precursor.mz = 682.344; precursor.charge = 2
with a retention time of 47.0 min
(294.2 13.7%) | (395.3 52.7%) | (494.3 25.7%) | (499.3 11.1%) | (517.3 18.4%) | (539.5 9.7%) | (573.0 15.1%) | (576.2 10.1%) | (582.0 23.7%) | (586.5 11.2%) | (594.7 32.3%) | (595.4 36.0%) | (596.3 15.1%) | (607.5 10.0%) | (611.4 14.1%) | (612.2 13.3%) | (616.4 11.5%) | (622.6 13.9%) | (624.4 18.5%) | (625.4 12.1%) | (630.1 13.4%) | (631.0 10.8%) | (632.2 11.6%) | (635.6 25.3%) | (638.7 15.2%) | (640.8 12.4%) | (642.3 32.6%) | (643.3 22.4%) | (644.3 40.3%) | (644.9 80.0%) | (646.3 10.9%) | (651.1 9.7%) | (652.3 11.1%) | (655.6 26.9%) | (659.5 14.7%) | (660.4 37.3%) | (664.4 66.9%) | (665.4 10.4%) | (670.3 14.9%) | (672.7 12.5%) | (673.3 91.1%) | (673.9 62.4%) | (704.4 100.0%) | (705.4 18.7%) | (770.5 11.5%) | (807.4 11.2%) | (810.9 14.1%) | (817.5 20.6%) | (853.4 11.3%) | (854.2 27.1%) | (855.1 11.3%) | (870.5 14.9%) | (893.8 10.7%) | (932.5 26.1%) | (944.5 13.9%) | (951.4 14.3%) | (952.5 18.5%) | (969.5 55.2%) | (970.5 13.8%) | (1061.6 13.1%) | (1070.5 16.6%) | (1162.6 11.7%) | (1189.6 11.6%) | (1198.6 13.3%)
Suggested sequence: SNTEDLPLVTKM[+15.9949] [0.99]
Modifications: oxidation on M12 | Chemical formula: C57H98N14O22S | Explained intensity: 43% | Backbone bonds with an ion: 10 of 11 | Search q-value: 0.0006 | Precursor neutral mass: 1362.673 Da | Cleavage: one end was not made by the enzyme | Order not shown by the fragments: S1-N2
Labelled peaks: 294.2 (y2) | 395.3 (y3) | 494.3 (y4) | 607.5 (y5) | 704.4 (y6) | 817.5 (y7) | 932.5 (y8) | 1061.6 (y9) | 1162.6 (y10) | 582.0 (y10++) | 660.4 (b6) | 870.5 (b8) | 969.5 (b9) | 1070.5 (b10) | 1198.6 (b11) | 642.3 (b6-H2O) | 853.4 (b8-NH3) | 951.4 (b9-H2O) | 952.5 (b9-NH3) | 673.3 (precursor-H2O++) | 705.4 (y6 isotope) | 970.5 (b9 isotope)

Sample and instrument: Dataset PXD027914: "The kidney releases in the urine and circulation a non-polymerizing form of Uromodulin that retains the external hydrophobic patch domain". Sample from Homo sapiens. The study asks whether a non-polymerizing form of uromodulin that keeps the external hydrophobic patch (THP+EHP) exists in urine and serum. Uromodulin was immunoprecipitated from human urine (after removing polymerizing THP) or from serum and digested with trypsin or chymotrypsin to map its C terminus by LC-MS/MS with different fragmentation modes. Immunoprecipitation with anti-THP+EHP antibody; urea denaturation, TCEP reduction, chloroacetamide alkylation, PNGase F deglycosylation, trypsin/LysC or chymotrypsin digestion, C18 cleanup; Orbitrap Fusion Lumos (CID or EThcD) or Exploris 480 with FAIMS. Recorded for this sample: method: Orbitrap Fusion Lumos, chymotrypsin digest, CID. Digestion was done with chymotrypsin. The spectra were recorded with CID fragmentation. Low-resolution MS/MS; allow 0.5 m/z on fragment masses.